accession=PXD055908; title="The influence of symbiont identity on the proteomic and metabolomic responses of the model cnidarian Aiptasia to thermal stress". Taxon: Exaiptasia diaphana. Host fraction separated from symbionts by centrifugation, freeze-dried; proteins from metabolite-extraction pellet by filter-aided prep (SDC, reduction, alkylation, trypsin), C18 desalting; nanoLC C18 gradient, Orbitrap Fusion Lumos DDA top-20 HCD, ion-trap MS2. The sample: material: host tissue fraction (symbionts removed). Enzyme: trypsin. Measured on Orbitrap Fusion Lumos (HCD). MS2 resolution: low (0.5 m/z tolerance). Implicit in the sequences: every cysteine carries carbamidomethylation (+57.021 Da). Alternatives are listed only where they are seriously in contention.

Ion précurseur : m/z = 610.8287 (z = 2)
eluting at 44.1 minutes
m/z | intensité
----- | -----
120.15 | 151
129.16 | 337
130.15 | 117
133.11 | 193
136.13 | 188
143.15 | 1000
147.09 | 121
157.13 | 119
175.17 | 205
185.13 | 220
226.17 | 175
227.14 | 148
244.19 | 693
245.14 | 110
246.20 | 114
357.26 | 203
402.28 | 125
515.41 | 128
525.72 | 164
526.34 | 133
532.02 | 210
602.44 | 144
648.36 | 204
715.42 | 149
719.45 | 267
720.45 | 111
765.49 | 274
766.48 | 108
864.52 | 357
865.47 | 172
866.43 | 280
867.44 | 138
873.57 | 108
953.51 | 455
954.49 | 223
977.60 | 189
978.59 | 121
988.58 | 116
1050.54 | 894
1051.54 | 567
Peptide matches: {"DQIVYQIDVK": "very high, 99%"}
PTMs: none
Chemical formula: C55H89N13O18
Matched intensity: 36%
Bonds covered: 6 of 9
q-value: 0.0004
Organism: Exaiptasia diaphana
Precursor neutral mass: 1219.643 Da
Residues whose order the peaks leave open: D1-Q2, Q6-D8
What each peak is:
- 129.16: y1-18
- 136.13: immonium Y
- 147.09: y1
- 226.17: b2-18
- 244.19: b2
- 246.20: y2
- 357.26: b3
- 602.44: y5
- 719.45: a6
- 765.49: y6
- 766.48: y6 13C
- 864.52: y7
- 865.47: y7 13C
- 977.60: y8
- 978.59: y8 13C